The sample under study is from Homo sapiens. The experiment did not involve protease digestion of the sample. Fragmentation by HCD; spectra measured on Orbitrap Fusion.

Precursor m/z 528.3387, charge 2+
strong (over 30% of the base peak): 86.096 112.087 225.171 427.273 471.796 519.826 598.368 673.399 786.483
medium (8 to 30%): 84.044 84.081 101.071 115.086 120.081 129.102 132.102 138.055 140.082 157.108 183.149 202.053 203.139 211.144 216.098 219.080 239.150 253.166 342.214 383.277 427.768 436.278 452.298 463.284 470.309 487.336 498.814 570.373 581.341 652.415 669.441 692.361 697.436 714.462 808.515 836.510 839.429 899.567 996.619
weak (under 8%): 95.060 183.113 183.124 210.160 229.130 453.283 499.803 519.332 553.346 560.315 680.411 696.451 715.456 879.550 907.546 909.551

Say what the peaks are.
132.102 (y1), 203.139 (y2), 673.399 (y6), 786.483 (y7), 899.567 (y8), 383.277 (b3), 470.309 (b4), 598.368 (b5), 697.436 (b6), 427.273 (b7^2), 342.214 (y3-17), 253.166 (b2-17), 452.298 (b4-18), 453.283 (b4-17), 581.341 (b5-17), 680.411 (b6-17), 836.510 (b7-17), 907.546 (b8-17), 570.373 (a5), 669.441 (a6), 519.332 (precursor-18^2), 519.826 (precursor-17^2), 216.098 (int SQ), 84.044 (immonium Q-17), 86.096 (immonium L/I), 101.071 (immonium Q), 112.087 (immonium R-17)

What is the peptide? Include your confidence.
RLLSQVRAL
Estimated confidence: 99%
Competing matches: none found

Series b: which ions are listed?
b3, b4, b5, b6 and b7.

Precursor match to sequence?
+1.6 ppm, based on a calculated m/z of 528.3378.

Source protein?
Endoplasmic reticulum membrane sensor NFE2L1 (NFE2L1, Q14494), residues 82 to 90.

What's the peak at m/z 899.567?
mz=899.567; ion=y8; description=the last 8 residues (LLSQVRAL), charge 1+